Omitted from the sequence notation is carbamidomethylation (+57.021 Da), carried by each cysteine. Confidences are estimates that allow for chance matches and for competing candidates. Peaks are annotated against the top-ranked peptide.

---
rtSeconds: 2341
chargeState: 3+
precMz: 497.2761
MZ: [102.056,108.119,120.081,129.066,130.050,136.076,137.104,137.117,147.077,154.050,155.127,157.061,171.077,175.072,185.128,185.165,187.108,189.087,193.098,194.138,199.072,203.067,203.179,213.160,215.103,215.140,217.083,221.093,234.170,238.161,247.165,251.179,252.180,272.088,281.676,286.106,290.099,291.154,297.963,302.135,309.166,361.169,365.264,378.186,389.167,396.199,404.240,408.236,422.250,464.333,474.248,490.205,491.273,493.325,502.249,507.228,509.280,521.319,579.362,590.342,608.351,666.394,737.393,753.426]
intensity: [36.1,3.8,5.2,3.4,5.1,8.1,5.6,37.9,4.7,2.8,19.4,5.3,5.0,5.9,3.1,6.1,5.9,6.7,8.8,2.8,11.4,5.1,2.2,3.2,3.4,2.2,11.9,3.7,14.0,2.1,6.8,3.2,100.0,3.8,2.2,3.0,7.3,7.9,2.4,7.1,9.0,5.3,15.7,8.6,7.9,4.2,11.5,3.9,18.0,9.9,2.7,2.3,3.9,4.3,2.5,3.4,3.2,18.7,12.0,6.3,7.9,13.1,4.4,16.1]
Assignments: y1 at 155.13, y2 at 252.18, y3 at 365.26, y4 at 464.33, y5 at 579.36, y6 at 666.39, y7 at 753.43, b3 at 309.17, b4 at 422.25, b5 at 521.32, b6 at 608.35, b7 at 737.39, y1-H2O at 137.12, y2-H2O at 234.17, b3-H2O at 291.15, b4-H2O at 404.24, b6-H2O at 590.34, a5 at 493.33, p-H2O+++ at 491.27, int(SS-CO) at 147.08, int(SS-H2O) at 157.06, int(SS) at 175.07, int(LV-CO) at 185.17, int(VS) at 187.11, int(SE-CO) at 189.09, int(GK(+8.01)) at 194.14, int(SE-H2O) at 199.07, int(SD) at 203.07, int(LV) at 213.16, int(DV) at 215.10, int(SE) at 217.08, int(SSD-H2O) at 272.09, int(SSD) at 290.10, int(SDV) at 302.14, int(SSDV) at 389.17, imm(E) at 102.06
Match: DGK(+8.01)LVSESSDVLPK(+8.01) (confident)
Molecular formula: C51[13C]12H108N12[15N]4O24 | Share of listed intensity explained: 80% | Cleavages seen: 11 of 13 | Protein match: Keratin, type II cytoskeletal 8 (KRT8, P05787) | Residues the ladder does not order: D1-K3

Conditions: Recorded for this sample: organism: Homo sapiens; hepatitis C virus; strain: Huh7.5; material: cell lysate streptavidin pull-down; extract: biotinylated proteins, streptavidin enrichment, in-gel trypsin digest. Cleaved with trypsin. How were the spectra acquired? On Q Exactive, using HCD.